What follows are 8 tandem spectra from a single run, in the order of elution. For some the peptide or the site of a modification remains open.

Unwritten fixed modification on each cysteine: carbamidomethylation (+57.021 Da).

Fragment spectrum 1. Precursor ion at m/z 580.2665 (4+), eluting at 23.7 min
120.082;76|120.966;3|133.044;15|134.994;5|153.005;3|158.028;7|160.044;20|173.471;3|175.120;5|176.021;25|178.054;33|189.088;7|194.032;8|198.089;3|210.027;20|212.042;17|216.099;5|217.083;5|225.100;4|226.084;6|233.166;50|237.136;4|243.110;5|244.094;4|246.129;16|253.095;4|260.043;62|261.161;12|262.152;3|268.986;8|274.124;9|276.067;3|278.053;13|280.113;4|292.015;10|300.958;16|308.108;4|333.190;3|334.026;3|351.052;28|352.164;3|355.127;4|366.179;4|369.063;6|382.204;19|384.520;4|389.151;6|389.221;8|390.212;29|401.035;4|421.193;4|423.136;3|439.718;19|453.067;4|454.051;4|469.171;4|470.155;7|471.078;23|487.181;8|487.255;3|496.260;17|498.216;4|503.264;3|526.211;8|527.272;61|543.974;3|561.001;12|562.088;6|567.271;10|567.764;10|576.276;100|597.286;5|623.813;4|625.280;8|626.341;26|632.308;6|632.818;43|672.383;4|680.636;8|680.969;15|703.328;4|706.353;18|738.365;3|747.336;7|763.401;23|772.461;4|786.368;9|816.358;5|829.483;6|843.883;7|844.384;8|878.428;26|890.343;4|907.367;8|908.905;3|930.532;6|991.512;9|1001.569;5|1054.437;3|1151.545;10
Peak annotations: 120.082 -> imm F | 133.044 -> imm C(cam) | 175.120 -> y_1 | 198.089 -> int(GAS-18) | 216.099 -> int(GAS) | 225.100 -> int(DH-28) | 226.084 -> int(NE-18) | 233.166 -> a_2 | 237.136 -> int(HV) | 243.110 -> int(QN) | 244.094 -> int(NE) | 246.129 -> int(IC-28) | 253.095 -> int(DH) | 261.161 -> b_2 | 262.152 -> y_2 | 274.124 -> int(IC) | 276.067 -> int(DC) | 280.113 -> int(CF-28) | 308.108 -> int(CF) | 333.190 -> y_3 | 352.164 -> int(DHV) | 366.179 -> int(IDH) | 382.204 -> y_7^2 | 384.520 -> y_10^3 | 389.151 -> int(CID) | 389.221 -> b_3 | 390.212 -> y_4 | 421.193 -> int(CFI) | 423.136 -> int(DCF) | 439.718 -> y_8^2 | 487.181 -> int(QNED) | 487.255 -> y_9-18^2 | 496.260 -> y_9^2 | 503.264 -> b_4 | 526.211 -> int(CIDH) | 527.272 -> y_5 | 567.271 -> y_10-18^2 | 567.764 -> y_10-17^2 | 576.276 -> y_10^2 | 623.813 -> y_11-18^2 | 626.341 -> y_6 | 632.308 -> b_5 | 632.818 -> y_11^2 | 706.353 -> y_12^2 | 747.336 -> b_6 | 763.401 -> y_7 | 786.368 -> y_13^2 | 843.883 -> y_14^2 | 844.384 -> y_14^2 isotope | 878.428 -> y_8 | 890.343 -> b_7-17 | 907.367 -> b_7 | 991.512 -> y_9 | 1054.437 -> b_8 | 1151.545 -> y_10
First choice: FIQNEDCFICIDHVHGASR
Reliability: 0.99

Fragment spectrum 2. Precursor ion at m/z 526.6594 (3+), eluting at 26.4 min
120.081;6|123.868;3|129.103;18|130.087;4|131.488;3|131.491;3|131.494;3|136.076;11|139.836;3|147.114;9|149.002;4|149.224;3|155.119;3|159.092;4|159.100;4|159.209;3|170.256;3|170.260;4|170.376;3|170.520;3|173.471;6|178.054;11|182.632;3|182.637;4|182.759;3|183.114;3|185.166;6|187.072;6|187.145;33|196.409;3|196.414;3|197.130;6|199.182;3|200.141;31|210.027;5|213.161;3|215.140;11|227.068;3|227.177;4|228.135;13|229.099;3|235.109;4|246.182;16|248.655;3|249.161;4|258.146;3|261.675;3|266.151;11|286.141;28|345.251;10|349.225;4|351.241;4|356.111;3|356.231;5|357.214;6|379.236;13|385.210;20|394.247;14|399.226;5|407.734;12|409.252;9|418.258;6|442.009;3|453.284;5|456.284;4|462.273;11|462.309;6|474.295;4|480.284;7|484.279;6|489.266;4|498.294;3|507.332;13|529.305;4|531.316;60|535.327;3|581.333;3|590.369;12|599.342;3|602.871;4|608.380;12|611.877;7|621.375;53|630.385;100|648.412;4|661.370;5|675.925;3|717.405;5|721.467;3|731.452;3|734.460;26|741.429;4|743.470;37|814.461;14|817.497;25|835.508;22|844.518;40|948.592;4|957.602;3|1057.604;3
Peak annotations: 129.103 -> y_1-18 | 130.087 -> y_1-17 | 147.114 -> y_1 | 185.166 -> int(IV-28) | 187.072 -> int(GE) | 187.145 -> int(IT-28) | 197.130 -> int(IT-18) | 200.141 -> a_2 | 213.161 -> int(IV) | 215.140 -> int(IT) | 228.135 -> b_2 | 246.182 -> y_2 | 266.151 -> int(PPA) | 286.141 -> int(VGE) | 345.251 -> y_3 | 356.231 -> b_3 | 379.236 -> int(PPAI) | 385.210 -> int(VGEV) | 394.247 -> int(KPPA) | 399.226 -> int(IVGE) | 409.252 -> b_8-18^2 | 418.258 -> b_8^2 | 453.284 -> b_4 | 456.284 -> y_4-18 | 474.295 -> y_4 | 480.284 -> int(PPAIT) | 531.316 -> y_5 | 602.871 -> y_12-18^2 | 611.877 -> y_12^2 | 621.375 -> b_6 | 630.385 -> y_6 | 675.925 -> y_13^2 | 734.460 -> b_7 | 743.470 -> y_7 | 817.497 -> b_8-18 | 835.508 -> b_8 | 844.518 -> y_8 | 948.592 -> b_9 | 957.602 -> y_9
First choice: NIKPPAITIVGEVVK
Reliability: 0.99

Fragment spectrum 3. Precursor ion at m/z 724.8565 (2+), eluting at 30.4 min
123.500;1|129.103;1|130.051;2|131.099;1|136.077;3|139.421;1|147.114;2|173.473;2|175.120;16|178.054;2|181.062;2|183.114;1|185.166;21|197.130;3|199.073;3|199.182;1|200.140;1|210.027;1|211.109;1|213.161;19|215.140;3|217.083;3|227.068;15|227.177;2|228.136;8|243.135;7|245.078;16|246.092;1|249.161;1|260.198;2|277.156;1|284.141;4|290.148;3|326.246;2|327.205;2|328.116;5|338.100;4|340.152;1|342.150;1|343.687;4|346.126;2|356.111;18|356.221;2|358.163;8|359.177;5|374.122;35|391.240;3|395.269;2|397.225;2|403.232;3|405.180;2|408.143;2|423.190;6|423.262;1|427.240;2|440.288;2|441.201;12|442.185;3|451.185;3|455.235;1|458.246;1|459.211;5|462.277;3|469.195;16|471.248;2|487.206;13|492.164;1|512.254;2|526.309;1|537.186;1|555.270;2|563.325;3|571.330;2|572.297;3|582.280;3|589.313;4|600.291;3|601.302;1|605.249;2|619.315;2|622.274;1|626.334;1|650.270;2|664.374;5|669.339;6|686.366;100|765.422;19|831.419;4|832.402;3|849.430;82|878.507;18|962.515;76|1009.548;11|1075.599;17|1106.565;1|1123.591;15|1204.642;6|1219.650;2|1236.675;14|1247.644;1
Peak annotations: 136.077 -> imm Y | 175.120 -> y_1 | 199.182 -> int(IL-28) | 215.140 -> int(EI-28) | 217.083 -> a_2 | 227.068 -> b_2-18 | 227.177 -> int(IL) | 243.135 -> int(EI) | 245.078 -> b_2 | 249.161 -> int(LY-28) | 277.156 -> int(LY) | 284.141 -> int(PW) | 290.148 -> y_2 | 340.152 -> int(DEI-18) | 343.687 -> y_5^2 | 346.126 -> a_3 | 356.111 -> b_3-18 | 356.221 -> int(EIL) | 358.163 -> int(DEI) | 374.122 -> b_3 | 397.225 -> int(PWI) | 403.232 -> y_3 | 459.211 -> a_4 | 469.195 -> b_4-18 | 471.248 -> int(DEIL) | 487.206 -> b_4 | 512.254 -> int(PWID) | 572.297 -> a_5 | 582.280 -> b_5-18 | 589.313 -> y_4 | 600.291 -> b_5 | 669.339 -> y_5-17 | 686.366 -> y_5 | 831.419 -> y_6-18 | 832.402 -> y_6-17 | 849.430 -> y_6 | 962.515 -> y_7 | 1075.599 -> y_8 | 1204.642 -> y_9
First choice: EDEILYPWIDR
Reliability: 0.99

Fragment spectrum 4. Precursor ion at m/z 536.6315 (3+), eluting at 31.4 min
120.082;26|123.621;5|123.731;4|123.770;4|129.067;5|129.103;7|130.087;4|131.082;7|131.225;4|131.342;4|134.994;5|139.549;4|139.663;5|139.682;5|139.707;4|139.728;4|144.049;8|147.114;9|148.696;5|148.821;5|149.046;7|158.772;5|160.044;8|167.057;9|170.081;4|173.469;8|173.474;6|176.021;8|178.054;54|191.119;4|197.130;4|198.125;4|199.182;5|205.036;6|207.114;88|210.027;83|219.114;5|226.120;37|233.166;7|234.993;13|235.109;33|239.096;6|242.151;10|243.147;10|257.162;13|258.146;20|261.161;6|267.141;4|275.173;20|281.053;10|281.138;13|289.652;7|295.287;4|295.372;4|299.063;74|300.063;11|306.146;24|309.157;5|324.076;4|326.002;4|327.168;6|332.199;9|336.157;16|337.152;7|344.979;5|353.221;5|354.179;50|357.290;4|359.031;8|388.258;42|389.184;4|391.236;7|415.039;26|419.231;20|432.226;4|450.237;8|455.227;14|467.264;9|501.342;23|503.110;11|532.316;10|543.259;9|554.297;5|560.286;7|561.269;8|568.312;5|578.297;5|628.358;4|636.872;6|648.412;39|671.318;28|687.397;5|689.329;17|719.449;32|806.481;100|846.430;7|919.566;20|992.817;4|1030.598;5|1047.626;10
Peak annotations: 120.082 -> imm F | 129.103 -> y_1-18 | 130.087 -> y_1-17 | 147.114 -> y_1 | 191.119 -> int(AF-28) | 198.125 -> int(PQ-28) | 207.114 -> a_2 | 219.114 -> int(AF) | 226.120 -> int(PQ) | 233.166 -> int(FI-28) | 235.109 -> b_2 | 242.151 -> int(QI) | 257.162 -> y_2-18 | 258.146 -> y_2-17 | 261.161 -> int(FI) | 275.173 -> y_2 | 306.146 -> int(SAF) | 309.157 -> int(TPQ-18) | 327.168 -> int(TPQ) | 332.199 -> int(AFI) | 336.157 -> b_3 | 354.179 -> int(PQQ) | 388.258 -> y_3 | 419.231 -> int(ISAF) | 455.227 -> int(TPQQ) | 467.264 -> int(PQQI) | 501.342 -> y_4 | 543.259 -> b_5-18 | 554.297 -> int(PQQIS) | 561.269 -> b_5 | 628.358 -> y_11-17^2 | 636.872 -> y_11^2 | 648.412 -> y_5 | 671.318 -> b_6-18 | 687.397 -> y_12^2 | 689.329 -> b_6 | 719.449 -> y_6 | 806.481 -> y_7 | 919.566 -> y_8 | 1030.598 -> y_9-17 | 1047.626 -> y_9
First choice: SFTPQQISAFILQK
Reliability: 0.99

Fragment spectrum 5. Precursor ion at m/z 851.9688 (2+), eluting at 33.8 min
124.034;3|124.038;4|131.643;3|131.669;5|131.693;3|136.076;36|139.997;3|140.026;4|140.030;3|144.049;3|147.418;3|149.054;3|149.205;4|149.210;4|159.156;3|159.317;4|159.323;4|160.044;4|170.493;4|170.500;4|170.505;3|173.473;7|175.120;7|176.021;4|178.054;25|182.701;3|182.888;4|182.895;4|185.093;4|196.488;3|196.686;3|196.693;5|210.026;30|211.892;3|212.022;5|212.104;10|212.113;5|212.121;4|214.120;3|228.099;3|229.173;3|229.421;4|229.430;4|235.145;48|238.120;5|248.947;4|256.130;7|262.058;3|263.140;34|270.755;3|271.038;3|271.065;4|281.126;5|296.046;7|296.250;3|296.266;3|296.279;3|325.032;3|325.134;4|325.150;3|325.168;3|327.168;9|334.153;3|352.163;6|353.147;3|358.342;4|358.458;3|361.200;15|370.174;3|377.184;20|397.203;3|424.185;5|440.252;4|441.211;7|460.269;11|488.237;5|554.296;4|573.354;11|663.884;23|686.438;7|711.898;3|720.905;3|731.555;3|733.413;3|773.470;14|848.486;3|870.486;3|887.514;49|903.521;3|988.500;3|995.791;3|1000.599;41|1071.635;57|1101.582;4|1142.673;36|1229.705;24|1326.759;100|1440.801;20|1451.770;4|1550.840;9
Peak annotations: 136.076 -> imm Y | 175.120 -> y_1 | 185.093 -> int(PS) | 212.104 -> int(NP) | 214.120 -> int(VN) | 235.145 -> a_2 | 238.120 -> int(PSA-18) | 256.130 -> int(PSA) | 263.140 -> b_2 | 327.168 -> int(PSAA) | 361.200 -> y_2 | 370.174 -> int(NPSA) | 377.184 -> b_3 | 440.252 -> int(PSAAI) | 460.269 -> y_3 | 554.296 -> int(PSAAIN) | 573.354 -> y_4 | 663.884 -> y_12^2 | 686.438 -> y_5 | 711.898 -> y_13-18^2 | 720.905 -> y_13^2 | 773.470 -> y_6 | 870.486 -> y_7-17 | 887.514 -> y_7 | 1000.599 -> y_8 | 1071.635 -> y_9 | 1142.673 -> y_10 | 1229.705 -> y_11 | 1326.759 -> y_12 | 1440.801 -> y_13
First choice: YVNPSAAINSLLVWR
Reliability: 0.99

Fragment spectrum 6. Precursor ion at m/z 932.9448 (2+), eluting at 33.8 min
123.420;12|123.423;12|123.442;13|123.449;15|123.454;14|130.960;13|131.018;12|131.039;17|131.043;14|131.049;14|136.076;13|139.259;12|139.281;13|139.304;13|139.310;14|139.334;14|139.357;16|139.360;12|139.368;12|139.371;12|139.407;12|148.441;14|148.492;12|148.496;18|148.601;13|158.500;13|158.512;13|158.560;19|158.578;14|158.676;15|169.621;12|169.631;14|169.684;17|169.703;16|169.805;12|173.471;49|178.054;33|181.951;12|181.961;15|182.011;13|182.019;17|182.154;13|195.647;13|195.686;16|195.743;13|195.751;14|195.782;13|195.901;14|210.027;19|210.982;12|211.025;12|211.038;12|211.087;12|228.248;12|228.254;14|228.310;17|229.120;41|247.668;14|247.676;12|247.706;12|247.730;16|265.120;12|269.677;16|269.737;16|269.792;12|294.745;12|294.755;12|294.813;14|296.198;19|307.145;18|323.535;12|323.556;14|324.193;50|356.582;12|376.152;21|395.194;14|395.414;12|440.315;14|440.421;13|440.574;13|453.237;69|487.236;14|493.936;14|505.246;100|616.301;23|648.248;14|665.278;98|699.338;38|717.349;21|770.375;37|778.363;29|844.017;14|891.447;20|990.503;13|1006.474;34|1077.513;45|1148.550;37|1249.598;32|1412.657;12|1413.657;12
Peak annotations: 136.076 -> imm Y | 296.198 -> a_3 | 307.145 -> y_2 | 324.193 -> b_3 | 453.237 -> b_4 | 487.236 -> y_4-18 | 505.246 -> y_4 | 616.301 -> b_5 | 648.248 -> y_5-17 | 665.278 -> y_5 | 699.338 -> b_6-18 | 717.349 -> b_6 | 770.375 -> b_7-18 | 778.363 -> y_6 | 891.447 -> y_7 | 1006.474 -> y_8 | 1077.513 -> y_9 | 1148.550 -> y_10 | 1249.598 -> y_11 | 1412.657 -> y_12 | 1413.657 -> y_12 isotope
First choice: (-17.03)-QLVEYTAADLICPTCK
Reliability: 0.99

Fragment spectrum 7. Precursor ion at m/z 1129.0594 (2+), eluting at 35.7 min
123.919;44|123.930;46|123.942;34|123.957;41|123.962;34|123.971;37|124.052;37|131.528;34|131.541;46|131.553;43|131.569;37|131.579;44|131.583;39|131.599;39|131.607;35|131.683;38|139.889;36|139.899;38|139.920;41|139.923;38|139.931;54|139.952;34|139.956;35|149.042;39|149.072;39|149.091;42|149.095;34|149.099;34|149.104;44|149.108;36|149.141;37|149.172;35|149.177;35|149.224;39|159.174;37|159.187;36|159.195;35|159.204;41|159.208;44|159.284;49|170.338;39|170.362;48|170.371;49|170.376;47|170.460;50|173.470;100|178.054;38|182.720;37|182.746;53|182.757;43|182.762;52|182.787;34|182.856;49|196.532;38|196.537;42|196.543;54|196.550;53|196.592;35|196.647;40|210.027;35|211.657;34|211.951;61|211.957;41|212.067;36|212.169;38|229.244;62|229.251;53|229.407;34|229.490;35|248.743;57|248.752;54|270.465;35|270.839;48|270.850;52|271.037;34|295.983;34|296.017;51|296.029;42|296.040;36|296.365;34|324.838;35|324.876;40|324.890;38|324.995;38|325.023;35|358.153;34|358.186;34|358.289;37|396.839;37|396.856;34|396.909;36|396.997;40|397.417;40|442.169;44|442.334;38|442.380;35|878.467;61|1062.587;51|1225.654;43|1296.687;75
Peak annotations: 878.467 -> y_8 | 1062.587 -> y_10 | 1225.654 -> y_11 | 1296.687 -> y_12
First choice: ENFGGTAGNIAYALSLFGETPK
Reliability: 0.60

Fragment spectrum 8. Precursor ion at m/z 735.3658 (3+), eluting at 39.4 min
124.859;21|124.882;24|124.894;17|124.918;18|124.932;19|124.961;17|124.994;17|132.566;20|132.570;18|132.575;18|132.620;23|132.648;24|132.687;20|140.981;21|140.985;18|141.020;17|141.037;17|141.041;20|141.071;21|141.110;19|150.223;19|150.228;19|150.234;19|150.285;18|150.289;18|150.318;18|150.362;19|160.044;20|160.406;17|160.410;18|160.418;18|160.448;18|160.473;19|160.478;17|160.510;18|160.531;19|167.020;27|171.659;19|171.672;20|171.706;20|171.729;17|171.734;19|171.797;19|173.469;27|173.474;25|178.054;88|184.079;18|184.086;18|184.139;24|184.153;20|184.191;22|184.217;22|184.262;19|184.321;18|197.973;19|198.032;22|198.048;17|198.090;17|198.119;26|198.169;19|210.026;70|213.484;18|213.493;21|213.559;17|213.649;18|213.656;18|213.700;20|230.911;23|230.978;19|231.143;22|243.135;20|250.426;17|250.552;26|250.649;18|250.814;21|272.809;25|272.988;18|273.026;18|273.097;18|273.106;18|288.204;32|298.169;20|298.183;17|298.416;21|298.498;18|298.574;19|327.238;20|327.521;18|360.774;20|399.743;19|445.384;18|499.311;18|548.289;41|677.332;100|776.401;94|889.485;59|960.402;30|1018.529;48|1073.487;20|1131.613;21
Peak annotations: 288.204 -> y_2 | 548.289 -> y_4 | 677.332 -> y_5 | 776.401 -> y_6 | 889.485 -> y_7 | 960.402 -> b_8 | 1018.529 -> y_8 | 1073.487 -> b_9 | 1131.613 -> y_9
First choice: VDMLEDQELLELVEMEIR
Reliability: 0.90

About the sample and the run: Sample: Candidatus Kuenenia stuttgartensis. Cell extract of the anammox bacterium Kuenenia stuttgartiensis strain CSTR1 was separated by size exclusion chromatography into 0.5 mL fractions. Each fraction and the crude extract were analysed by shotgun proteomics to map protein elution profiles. Experimental condition: run type: fraction series; strain: CSTR1; material: cell extract; extract: size exclusion fraction F18 (0.5 mL); fraction: F18. Enzymatic digestion was performed using trypsin. Acquisition: HCD on Orbitrap Fusion.